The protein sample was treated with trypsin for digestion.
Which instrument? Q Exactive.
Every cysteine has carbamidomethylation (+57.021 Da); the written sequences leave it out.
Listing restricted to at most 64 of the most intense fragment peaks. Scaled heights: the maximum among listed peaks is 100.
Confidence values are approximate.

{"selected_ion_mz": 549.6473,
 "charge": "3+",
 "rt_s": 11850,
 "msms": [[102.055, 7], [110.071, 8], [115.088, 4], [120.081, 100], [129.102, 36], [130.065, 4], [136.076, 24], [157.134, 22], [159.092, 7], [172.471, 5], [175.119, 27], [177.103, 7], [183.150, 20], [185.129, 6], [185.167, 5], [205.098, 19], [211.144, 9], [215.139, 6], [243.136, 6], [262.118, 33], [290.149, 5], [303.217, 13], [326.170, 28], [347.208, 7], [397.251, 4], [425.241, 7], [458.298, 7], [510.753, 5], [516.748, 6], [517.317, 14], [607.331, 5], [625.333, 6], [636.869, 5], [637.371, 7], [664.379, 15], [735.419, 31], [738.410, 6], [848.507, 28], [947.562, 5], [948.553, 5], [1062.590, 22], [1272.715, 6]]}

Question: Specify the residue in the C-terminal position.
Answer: Lysine, symbol K.

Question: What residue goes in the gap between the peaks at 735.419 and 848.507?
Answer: The peaks are 113.088 apart, matching leucine or isoleucine (L/I) with residue mass 113.084.

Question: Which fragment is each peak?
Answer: 120.081: imm(F) | 129.102: y1-H2O | 157.134: int(LA-CO) | 177.103: a2 | 183.150: int(LP-CO) | 185.129: int(LA) | 205.098: b2 | 211.144: int(LP) | 262.118: b3 | 303.217: y2 | 326.170: int(PLD) | 425.241: int(PLDV) | 517.317: y4 | 636.869: y11++ | 637.371: y11++ isotope | 664.379: y5 | 735.419: y6 | 848.507: y7 | 947.562: y8 | 1062.590: y9 | 1272.715: y11

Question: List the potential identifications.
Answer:
* FGGLPLDVLAFVDRK: 99%